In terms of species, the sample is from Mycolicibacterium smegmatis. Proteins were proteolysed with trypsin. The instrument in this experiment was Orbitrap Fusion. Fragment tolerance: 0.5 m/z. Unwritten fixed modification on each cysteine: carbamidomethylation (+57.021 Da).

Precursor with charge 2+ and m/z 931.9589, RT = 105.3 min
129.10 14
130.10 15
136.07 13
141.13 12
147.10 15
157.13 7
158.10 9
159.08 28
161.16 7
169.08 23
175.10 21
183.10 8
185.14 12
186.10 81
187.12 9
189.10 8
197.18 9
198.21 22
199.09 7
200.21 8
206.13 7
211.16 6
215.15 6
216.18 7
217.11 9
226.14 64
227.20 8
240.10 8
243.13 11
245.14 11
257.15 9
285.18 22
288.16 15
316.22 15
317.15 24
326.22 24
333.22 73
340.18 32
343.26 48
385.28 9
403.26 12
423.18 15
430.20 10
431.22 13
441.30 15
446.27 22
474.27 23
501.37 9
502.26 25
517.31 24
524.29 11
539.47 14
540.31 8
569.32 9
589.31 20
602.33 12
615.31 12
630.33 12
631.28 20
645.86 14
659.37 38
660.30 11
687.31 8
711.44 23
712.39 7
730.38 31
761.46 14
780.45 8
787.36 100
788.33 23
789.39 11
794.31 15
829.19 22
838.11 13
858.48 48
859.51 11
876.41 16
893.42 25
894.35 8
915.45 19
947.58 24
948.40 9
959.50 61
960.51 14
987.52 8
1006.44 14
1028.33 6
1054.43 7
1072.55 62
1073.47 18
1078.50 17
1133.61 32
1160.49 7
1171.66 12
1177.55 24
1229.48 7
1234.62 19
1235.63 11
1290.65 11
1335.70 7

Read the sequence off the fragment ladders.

Neutral precursor mass: 1861.903 Da, from m/z 931.9589 at charge 2+.

y series, reading in from the C-terminus, initial value water plus a proton (19.018):
y1 147.10: +128.08 = K/Q
y2 333.22: +186.12 = W
y3 446.27: +113.05 = L/I
y4 517.31: +71.04 = A
y5 630.33: +113.02 = L/I
y6 761.46: +131.13 = M
y7 876.41: +114.95 = D
y8 947.58: +71.17 = A
y9 1133.61: +186.03 = W
y10 1234.62: +101.01 = T
y11 1335.70: +101.08 = T
From the final y ion to the whole peptide (MH+): 527.21 = residues not identified by this step

b ladder, read from the N-terminal end, beginning with a proton (1.007):
b2 189.10: +188.09 = tentatively G + M, or S + T, order unknown
b? 730.38: +541.28 = residues not identified by this step
b? 987.52: +257.14 = tentatively A + W, or C(+57.02) + P, or E + K/Q, or R + T, order unknown

Given the precursor mass, the b ion at 189.10 and the y ion at 1335.70 break bonds that are 339.12 apart: residues not identified by this step

These steps get as far as (188.09 Da)(339.12 Da)TTWADMLALW(K/Q), leaving the gaps open. L stands for leucine or isoleucine, which have the same mass.

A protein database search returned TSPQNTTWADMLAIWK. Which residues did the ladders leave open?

188.09 = TS (calculated 188.080)
339.12 = PQN (calculated 339.154)
Its calculated mass is 1861.903 Da, and the precursor gives 1861.903.

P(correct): 99%
Annotation:
147.10 y1
333.22 y2
446.27 y3
517.31 y4
630.33 y5
761.46 y6
876.41 y7
947.58 y8
474.27 y8^2
1133.61 y9
1234.62 y10
1335.70 y11
838.11 y14^2
189.10 b2
730.38 b7
987.52 b9
129.10 y1-18
130.10 y1-17
316.22 y2-17
858.48 y7-18
659.37 y11-18^2
161.16 a2
159.08 imm(W)
948.40 y8+i
1235.63 y10+i